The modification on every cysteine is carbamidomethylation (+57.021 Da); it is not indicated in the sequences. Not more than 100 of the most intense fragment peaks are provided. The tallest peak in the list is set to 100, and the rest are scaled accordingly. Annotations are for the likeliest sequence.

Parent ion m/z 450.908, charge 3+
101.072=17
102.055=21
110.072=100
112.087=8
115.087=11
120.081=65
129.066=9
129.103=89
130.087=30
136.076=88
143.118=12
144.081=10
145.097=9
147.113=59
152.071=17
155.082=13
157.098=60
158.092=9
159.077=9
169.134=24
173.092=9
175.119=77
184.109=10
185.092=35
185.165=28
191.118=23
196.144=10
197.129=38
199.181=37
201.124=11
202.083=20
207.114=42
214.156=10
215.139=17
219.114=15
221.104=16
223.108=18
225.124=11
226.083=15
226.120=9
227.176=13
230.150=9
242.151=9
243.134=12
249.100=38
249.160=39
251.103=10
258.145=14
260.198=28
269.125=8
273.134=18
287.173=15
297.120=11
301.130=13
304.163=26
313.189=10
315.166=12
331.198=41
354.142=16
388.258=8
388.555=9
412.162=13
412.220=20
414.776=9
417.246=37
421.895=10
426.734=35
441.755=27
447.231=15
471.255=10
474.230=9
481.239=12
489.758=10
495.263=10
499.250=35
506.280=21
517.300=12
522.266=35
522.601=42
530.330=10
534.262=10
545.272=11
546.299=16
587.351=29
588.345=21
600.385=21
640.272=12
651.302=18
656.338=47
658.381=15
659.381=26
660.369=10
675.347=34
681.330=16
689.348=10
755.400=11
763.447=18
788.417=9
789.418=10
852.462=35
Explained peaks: 110.072: immonium H | 129.103: y1-H2O | 157.098: a2 | 147.113: y1 | 656.338: y6 | 331.198: y3 | 185.092: b2 | 499.250: b6 | 426.734: y8++ | 522.266: int PVSTH | 852.462: y8 | 130.087: y1-NH3 | 412.220: int PSGGL | 202.083: int SGG | 481.239: b6-H2O | 315.166: int SGGL | 755.400: y7 | 421.895: y13+++ | 471.255: a6 | 313.189: y3-H2O | 226.120: y4-NH3++
Best match: SPSGGLPVSTHPSK
Confidence in the match: probable, 90%
Chemical formula: C58H95N17O20; Calculated mass: 1349.6939 Da; Explained intensity: 32%; Cleavages seen: 7 of 13; Source protein: Protein piccolo (Pclo, Q9QYX7); Stretches of unproven order: S3-L6, S9-H11, P12-S13

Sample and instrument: The biological source of the sample is Mus musculus. Recorded for this sample: material: brain tryptic digest; dose: 100 ng peptide injected. Enzymatic digestion was performed using trypsin. Precursors were fragmented using HCD; instrument: Q Exactive.